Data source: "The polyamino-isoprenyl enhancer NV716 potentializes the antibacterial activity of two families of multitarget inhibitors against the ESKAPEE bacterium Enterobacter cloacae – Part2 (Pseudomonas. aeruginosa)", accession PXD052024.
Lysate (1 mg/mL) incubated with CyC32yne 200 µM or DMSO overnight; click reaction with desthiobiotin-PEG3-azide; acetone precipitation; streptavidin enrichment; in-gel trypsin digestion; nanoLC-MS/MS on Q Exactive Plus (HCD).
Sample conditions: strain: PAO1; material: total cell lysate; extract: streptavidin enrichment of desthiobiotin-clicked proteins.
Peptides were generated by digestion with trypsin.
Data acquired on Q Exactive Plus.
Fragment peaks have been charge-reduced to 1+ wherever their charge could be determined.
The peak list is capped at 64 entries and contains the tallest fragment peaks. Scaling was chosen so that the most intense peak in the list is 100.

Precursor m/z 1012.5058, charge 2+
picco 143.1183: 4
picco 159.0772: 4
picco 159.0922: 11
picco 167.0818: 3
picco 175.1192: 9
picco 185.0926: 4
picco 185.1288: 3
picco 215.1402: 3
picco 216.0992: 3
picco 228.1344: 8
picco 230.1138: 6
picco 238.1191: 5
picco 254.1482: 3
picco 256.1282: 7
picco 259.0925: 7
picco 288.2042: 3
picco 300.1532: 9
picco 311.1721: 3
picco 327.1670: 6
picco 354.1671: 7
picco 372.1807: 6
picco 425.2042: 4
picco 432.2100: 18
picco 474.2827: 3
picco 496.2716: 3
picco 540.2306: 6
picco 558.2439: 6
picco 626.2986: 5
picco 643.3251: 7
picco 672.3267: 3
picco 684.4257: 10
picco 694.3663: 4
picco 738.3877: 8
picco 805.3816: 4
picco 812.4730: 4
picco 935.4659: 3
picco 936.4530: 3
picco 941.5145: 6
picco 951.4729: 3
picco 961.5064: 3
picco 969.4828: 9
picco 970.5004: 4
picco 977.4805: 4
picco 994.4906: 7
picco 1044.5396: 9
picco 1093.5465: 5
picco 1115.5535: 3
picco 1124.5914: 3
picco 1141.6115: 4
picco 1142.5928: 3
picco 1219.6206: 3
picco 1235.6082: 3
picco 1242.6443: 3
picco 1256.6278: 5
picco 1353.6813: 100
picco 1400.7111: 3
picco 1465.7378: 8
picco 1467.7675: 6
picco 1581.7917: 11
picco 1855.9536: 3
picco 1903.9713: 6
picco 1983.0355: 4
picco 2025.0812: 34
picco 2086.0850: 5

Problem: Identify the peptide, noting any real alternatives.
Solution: EELADLPDEAEQPLWLR
Assignment confidence: high, 99%

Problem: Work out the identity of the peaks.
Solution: 1353.6813 (y11); 1581.7917 (y13); 159.0922 (immonium W); 684.4257 (y5); 300.1532 (internal LAD); 175.1192 (y1); 354.1671 (b3-H2O); 259.0925 (b2); 941.5145 (y7); 558.2439 (b5); 540.2306 (b5-H2O); 372.1807 (b3); 1256.6278 (y10); 1141.6115 (y9); 812.4730 (y6); 425.2042 (b4-H2O); 1124.5914 (y9-NH3); 474.2827 (y3); 288.2042 (y2); 185.1288 (internal LA)